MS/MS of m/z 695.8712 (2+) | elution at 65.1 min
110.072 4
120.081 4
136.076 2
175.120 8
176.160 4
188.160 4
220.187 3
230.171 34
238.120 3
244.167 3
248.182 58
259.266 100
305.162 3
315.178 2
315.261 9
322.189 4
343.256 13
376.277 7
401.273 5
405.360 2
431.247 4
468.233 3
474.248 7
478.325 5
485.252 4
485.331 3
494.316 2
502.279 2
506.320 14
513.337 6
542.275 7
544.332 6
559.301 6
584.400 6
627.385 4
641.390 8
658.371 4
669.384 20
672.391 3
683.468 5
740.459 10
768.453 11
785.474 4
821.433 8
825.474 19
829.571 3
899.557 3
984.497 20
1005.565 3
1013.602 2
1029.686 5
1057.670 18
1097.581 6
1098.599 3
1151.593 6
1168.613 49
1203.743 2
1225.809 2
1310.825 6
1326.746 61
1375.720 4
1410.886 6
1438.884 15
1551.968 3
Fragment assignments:
y1+ +R: 175.120
y2+ +F: 322.189
b1+ +(tmt)-L: 343.256
b2+ +Y: 506.320
b3+ +Y: 669.384
b4+ +V: 768.453
b5+ +G: 825.474
y2-NH3+: 305.162
y4-CH4SO+: 502.279
y5-CH4SO+: 559.301
y6-CH4SO+: 658.371
y7-CH4SO+: 821.433
y8-CH4SO+: 984.497
b7-CH4SO+: 1005.565
a1+: 315.261
a2+: 478.325
a3+: 641.390
a4+: 740.459
Imm-F: 120.081
Imm-Y: 136.076
intact tag: 230.171
Candidates:
#1 (tmt)-LYYVGPM(ox)FR (confidence 0.99)
Mods: a TMT 6/10/11-plex tag on the N-terminus and oxidation on M7
Calculated monoisotopic mass: 1389.7318 Da
Precursor error: -2.8 ppm
Share of listed intensity explained: 32%
Protein match: Histidine--tRNA ligase (hisS, O32039)
Location: 105-113
Measured neutral mass: 1389.728 Da
Order taken from the database: P6-M7

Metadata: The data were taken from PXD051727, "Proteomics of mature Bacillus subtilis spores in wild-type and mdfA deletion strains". The sample material stems from Bacillus subtilis PY79. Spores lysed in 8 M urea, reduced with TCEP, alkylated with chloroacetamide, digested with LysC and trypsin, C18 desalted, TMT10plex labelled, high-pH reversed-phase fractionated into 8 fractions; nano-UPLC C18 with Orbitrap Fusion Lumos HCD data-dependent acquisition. Sample details: strain: PY79; material: mature spores; extract: high pH reversed-phase peptide fraction; fraction: 8. The sample was digested using trypsin.